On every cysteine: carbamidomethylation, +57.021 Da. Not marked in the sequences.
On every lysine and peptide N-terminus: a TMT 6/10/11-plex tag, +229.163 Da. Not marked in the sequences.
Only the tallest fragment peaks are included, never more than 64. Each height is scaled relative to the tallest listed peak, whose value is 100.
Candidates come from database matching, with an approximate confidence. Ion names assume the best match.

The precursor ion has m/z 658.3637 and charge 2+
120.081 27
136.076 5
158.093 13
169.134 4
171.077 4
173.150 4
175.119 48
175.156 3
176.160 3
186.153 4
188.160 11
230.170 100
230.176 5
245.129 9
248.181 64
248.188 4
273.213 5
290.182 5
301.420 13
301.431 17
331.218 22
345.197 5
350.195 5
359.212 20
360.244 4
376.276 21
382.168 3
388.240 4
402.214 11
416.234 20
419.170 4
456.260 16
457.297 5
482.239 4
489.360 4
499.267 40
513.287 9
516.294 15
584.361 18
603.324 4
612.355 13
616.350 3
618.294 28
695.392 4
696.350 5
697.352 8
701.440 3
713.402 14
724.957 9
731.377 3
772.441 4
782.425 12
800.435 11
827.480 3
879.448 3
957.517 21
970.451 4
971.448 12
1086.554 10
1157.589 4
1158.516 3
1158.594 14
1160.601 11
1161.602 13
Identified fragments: y1 175.119; y4 516.294; y5 603.324; y9 957.517; b1 359.212; b2 416.234; b3 513.287; b4 612.355; b5 713.402; b6 800.435; y1-NH3 158.093; y3-NH3 402.214; y4-NH3 499.267; b5-H2O 695.392; b6-H2O 782.425; a1 331.218; a2 388.240; a4 584.361; a6 772.441; F immonium 120.081; whole tag 230.170
Suggested sequence: EGPVTSPPFR
Conf.: 0.99
PTMs: only the fixed ones
Mass error: -0.5 ppm
Explained intensity: 54%
Organism: Mus musculus
Neutral mass: 1314.713 Da

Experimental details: Derived from Mus musculus. Experimental condition: run type: fraction series; material: hippocampus; time: 12 months of age; extract: RIPA-insoluble fraction (8 M urea, 2% SDS); tmt mix: wild type and N40K transgenic; fraction: 35. The digest was prepared with trypsin. Acquisition details: instrument Q Exactive HF, fragmentation HCD.